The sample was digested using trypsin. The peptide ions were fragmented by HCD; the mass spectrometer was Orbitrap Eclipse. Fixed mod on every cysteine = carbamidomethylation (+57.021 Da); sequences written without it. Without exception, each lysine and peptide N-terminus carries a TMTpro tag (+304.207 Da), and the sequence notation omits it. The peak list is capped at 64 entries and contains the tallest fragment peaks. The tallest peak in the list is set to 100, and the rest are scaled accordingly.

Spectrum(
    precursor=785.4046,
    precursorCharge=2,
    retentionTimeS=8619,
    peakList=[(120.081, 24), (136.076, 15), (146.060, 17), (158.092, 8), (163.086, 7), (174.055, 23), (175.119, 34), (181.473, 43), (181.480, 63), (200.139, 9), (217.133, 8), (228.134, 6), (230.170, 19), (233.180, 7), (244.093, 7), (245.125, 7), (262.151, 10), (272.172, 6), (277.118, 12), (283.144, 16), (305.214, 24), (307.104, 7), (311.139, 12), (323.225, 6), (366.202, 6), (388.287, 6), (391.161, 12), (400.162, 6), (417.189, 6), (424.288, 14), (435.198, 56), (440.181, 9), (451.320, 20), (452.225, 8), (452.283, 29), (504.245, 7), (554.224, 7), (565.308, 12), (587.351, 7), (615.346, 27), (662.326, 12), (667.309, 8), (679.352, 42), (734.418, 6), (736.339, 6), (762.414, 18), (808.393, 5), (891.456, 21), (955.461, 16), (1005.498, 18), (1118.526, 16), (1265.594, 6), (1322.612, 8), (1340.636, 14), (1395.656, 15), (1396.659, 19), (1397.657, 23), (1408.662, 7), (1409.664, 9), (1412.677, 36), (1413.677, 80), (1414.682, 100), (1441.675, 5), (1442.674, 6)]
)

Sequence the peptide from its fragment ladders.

For the precursor at m/z 785.4046 in charge state 2+, the neutral mass is 1568.795 Da.

Reading from the C-terminal end, the y series starts at water plus a proton (19.018):
y1 175.119: +156.101 = R
y2 262.151: +87.032 = S
y3 452.225: +190.074 = W(+3.99)
y4 565.308: +113.083 = L/I
y5 679.352: +114.044 = N
y6 808.393: +129.041 = E
y7 955.461: +147.068 = F
y8 1118.526: +163.065 = Y
Final y -> MH+: 451.28 = F with the terminal +304.21

b ions in order from the N-terminus, measured from a proton (1.007):
b1 452.283: +451.276 = F with the terminal +304.21
b2 615.346: +163.063 = Y
b3 762.414: +147.068 = F
b4 891.456: +129.042 = E
b5 1005.498: +114.042 = N

The peptide FYFENLW[Trp->Kynurenin]SR is the match, with a theoretical mass of 1568.795 Da. The steps do not tell L from I, so the letters chosen there are not shown by the ladders.

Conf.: probable
Ions assigned: 435.198 y3-NH3 | 679.352 y5 | 175.119 y1 | 452.283 b1 | 615.346 b2 | 305.214 tag ion | 120.081 imm F | 891.456 b4 | 1005.498 b5 | 762.414 b3 | 1118.526 y8 | 955.461 y7 | 136.076 imm Y | 424.288 a1 | 662.326 y5-NH3 | 391.161 int. FEN | 565.308 y4 | 262.151 y2 | 440.181 int. YFE | 158.092 y1-NH3 | 452.225 y3 | 554.224 int. YFEN | 245.125 y2-NH3 | 587.351 a2 | 504.245 int. FENL | 734.418 a3 | 808.393 y6